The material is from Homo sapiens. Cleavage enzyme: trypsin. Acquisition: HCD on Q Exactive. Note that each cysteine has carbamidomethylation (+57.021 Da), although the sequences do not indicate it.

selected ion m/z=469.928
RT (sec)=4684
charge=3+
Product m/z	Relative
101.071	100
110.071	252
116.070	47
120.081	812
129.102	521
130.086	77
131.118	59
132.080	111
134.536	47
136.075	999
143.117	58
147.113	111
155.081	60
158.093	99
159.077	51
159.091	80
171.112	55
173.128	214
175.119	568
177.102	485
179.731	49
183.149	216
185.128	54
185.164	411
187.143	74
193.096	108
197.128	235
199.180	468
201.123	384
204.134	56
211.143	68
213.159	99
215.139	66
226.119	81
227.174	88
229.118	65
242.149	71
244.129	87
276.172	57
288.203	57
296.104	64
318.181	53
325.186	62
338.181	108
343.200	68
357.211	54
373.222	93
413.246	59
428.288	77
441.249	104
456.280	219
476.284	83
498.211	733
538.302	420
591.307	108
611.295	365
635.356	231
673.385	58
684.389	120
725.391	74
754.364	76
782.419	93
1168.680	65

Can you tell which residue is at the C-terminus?
Arginine, i.e. R.

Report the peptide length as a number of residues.
The peptide has 11 residues.

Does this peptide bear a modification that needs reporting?
No, none to report.

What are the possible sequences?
{"KDVIIDLLCYR": 0.99}

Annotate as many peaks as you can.
136.075 immonium Y
158.093 y1-NH3
175.119 y1
226.119 b2-H2O
244.129 b2
325.186 b3-H2O
338.181 y2
343.200 b3
428.288 a4
456.280 b4
498.211 y3
611.295 y4
684.389 b6

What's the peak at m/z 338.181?
Peak m/z 338.181 -> y2: the last 2 residues (YR), charge 1+.

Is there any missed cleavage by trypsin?
The count is 1, after K1.

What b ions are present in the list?
b2, b3, b4 and b6.